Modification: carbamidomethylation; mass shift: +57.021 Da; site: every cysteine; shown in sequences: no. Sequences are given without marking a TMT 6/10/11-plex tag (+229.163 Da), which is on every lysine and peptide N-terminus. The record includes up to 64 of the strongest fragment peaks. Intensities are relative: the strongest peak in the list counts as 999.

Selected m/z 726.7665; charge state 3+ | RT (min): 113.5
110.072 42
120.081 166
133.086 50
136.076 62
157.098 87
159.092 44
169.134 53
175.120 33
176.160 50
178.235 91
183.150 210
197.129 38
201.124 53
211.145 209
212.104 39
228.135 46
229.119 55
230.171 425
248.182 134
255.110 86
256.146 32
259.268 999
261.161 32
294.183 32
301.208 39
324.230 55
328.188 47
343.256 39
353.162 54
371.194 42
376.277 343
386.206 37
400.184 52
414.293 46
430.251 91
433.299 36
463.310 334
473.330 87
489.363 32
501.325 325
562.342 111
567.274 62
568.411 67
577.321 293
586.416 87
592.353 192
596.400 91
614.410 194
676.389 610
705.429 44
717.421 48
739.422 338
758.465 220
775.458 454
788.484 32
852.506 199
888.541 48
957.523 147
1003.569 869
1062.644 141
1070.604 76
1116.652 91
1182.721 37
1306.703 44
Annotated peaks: 120.08 [Imm-F] | 183.15 [int(IP-CO)] | 201.12 [int(LD-CO)] | 211.15 [int(IP)] | 229.12 [int(LD)] | 230.17 [tag ion] | 261.16 [int(LF)] | 324.23 [int(IPL)] | 328.19 [int(VLD)] | 376.28 [y1] | 430.25 [b2] | 463.31 [y2] | 577.32 [b3] | 592.35 [y3] | 676.39 [b4] | 739.42 [y4] | 775.46 [b5] | 852.51 [y5] | 888.54 [b6] | 1003.57 [b7] | 1062.64 [y7] | 1116.65 [b8]
Potential peptides: {"EAFVVLDIPLLFESK": 0.99}
Chemical formula: C99[13C]8H170N18[15N]2O27
Theoretical neutral mass: 2177.2753 Da
Mass error: +1.1 ppm
Explained intensity: 57%
Backbone bonds with an ion: 12 of 14
Species: Bacillus subtilis

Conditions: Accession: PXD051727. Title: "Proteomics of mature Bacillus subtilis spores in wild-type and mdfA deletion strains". Taxon: Bacillus subtilis PY79. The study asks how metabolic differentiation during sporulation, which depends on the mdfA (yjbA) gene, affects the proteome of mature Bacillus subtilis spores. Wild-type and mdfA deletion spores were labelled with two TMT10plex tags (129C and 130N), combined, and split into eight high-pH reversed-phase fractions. Sample conditions: strain: PY79; material: mature spores; extract: high pH reversed-phase peptide fraction; fraction: 6. The proteins were cleaved with trypsin. Tandem mass spectra were obtained on Orbitrap Fusion.